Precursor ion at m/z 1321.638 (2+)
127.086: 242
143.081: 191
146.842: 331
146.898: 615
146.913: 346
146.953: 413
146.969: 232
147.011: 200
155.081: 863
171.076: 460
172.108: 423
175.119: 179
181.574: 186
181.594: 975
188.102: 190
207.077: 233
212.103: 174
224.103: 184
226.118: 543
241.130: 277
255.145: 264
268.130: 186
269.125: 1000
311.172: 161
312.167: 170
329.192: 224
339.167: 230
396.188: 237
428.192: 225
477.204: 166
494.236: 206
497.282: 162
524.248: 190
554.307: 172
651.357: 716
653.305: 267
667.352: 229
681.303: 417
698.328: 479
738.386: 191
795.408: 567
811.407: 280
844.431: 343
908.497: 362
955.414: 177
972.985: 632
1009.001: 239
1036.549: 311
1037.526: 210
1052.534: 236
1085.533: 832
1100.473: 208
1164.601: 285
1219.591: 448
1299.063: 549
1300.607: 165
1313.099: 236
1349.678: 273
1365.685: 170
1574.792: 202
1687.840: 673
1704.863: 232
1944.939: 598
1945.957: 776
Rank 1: GFPGNPGAP(ox)GSP(ox)GPAGQQGAIGSPGPAGPR [0.70]
Fragment matches:
175.119,y1+ +R
329.192,y3+ +GP
497.282,y5+ +PA
554.307,y6+ +G
651.357,y7+ +P
738.386,y8+ +S
795.408,y9+ +G
908.497,y10+ +I
1036.549,y12+ +GA
1164.601,y13+ +Q
1349.678,y15+ +GQ
1574.792,y18+ +GPA
1687.840,y19+ +P(ox)
844.431,y19++
1944.939,y22+ +P(ox)GS
972.985,y22++
1085.533,y25++ +PGA
1219.591,y28++ +PGN
698.328,b8+
955.414,b11+ +P(ox)GS
255.145,y2-NH3+
312.167,y3-NH3+
681.303,b8-NH3+
226.118,PGA internal
268.130,P(ox)GP internal
269.125,PGN internal
339.167,PGAP(ox) internal
396.188,PGAP(ox)G internal
494.236,PGNPGA internal
524.248,P(ox)GPAGQ internal
1945.957,y22+ iso1

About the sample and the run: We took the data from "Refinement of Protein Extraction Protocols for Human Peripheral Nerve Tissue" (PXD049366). Sample organism: Homo sapiens. Experimental condition: material: sural nerve tissue, fresh frozen; extract: 8 M urea, Bioruptor sonication. The peptides result from digestion with trypsin. The mass spectrometer used was Orbitrap Eclipse, with HCD as the fragmentation method.